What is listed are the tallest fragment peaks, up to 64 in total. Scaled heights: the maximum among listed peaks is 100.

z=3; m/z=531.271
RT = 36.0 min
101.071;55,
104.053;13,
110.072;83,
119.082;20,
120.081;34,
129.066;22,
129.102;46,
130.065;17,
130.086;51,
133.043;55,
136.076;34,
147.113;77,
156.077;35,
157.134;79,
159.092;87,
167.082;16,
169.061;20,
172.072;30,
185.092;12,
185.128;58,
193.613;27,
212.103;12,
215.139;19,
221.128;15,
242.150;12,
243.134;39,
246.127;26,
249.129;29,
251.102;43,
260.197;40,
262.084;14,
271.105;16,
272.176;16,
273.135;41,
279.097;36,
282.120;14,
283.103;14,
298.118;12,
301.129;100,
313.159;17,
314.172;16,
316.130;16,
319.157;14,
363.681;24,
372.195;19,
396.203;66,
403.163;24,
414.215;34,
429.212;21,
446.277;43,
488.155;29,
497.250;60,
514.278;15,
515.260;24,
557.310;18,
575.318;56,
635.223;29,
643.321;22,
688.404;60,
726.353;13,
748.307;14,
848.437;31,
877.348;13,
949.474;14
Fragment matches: 147.113 is y1 +K | 260.197 is y2 +L | 446.277 is y3 +W | 575.318 is y4 +E | 688.404 is y5 +I | 848.437 is y6 +C[Carbamidomethyl] | 949.474 is y7 +T | 301.129 is b2 +HY | 414.215 is b3 +L | 515.260 is b4 +T | 643.321 is b5 +Q | 129.102 is y1-H2O | 130.086 is y1-NH3 | 557.310 is y4-H2O | 396.203 is b3-H2O | 497.250 is b4-H2O | 249.129 is b4-H2O++ | 313.159 is b5-H2O++ | 726.353 is b6-H2O | 363.681 is b6-H2O++ | 273.135 is a2 | 215.139 is int(LT) | 243.134 is int(IE) | 262.084 is int(TC[Carbamidomethyl]) | 298.118 is int(EW-H2O) | 316.130 is int(EW) | 403.163 is int(C[Carbamidomethyl]IE) | 429.212 is int(IEW) | 101.071 is immonium Q | 110.072 is immonium H | 133.043 is immonium C(cam) | 136.076 is immonium Y | 159.092 is immonium W
Top hit: HYLTQTC[Carbamidomethyl]IEWLK
How sure: high, 99%
Close rivals: -
Modifications: carbamidomethylation on C7
Chemical formula: C73H110N18O20S
Calculated monoisotopic mass: 1590.7864 Da
Share of listed intensity explained: 64%
Observed mass: 1590.791 Da
Order not fixed by the main ion series: H1-Y2

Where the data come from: Taxon: Salmo salar. Sample details: material: blood serum. Protein cleavage by trypsin. How were the spectra acquired? On Q Exactive, using HCD.